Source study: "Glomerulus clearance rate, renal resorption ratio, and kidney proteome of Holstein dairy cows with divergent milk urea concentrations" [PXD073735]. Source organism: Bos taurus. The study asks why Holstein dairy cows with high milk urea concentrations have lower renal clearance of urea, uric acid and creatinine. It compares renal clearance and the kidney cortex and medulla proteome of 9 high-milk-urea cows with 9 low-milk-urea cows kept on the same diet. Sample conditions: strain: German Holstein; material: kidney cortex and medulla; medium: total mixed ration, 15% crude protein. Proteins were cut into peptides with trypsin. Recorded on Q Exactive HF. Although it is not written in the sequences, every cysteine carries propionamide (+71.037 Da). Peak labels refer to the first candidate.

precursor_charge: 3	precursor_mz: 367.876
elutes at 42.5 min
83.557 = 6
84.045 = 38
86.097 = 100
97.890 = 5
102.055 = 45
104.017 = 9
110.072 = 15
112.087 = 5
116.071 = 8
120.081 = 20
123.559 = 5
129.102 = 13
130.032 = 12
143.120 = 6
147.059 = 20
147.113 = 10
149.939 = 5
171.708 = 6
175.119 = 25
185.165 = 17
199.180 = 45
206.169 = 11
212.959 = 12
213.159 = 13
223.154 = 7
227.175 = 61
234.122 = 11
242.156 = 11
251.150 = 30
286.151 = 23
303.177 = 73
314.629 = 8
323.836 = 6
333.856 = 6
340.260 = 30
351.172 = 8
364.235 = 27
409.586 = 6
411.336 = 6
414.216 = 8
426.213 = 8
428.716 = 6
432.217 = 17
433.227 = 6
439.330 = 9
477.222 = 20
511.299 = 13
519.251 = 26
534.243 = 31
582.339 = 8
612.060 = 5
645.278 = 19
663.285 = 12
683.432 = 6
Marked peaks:
175.119: y1
303.177: y2
477.222: y3
534.243: y4
663.285: y5
227.175: b2
340.260: b3
439.330: b4
286.151: y2-17
645.278: y5-18
199.180: a2
185.165: int IV-28
213.159: int IV
84.045: Imm-E-18
86.097: Imm-L/I
102.055: Imm-E
112.087: Imm-R-17
Likeliest peptide: LIIVEGCQR
Probability correct: 99%
Intensity explained: 59% | Bonds covered: 7 of 8 | Neutral mass: 1100.606 Da | Residues the ladder does not order: none
Likely co-fragmented peptide: LHLFASEQR, charge 3, m/z 367.53; its peaks: b2 251.150, b3 364.235, y3 432.217, b4 511.299, y4 519.251, b5 582.339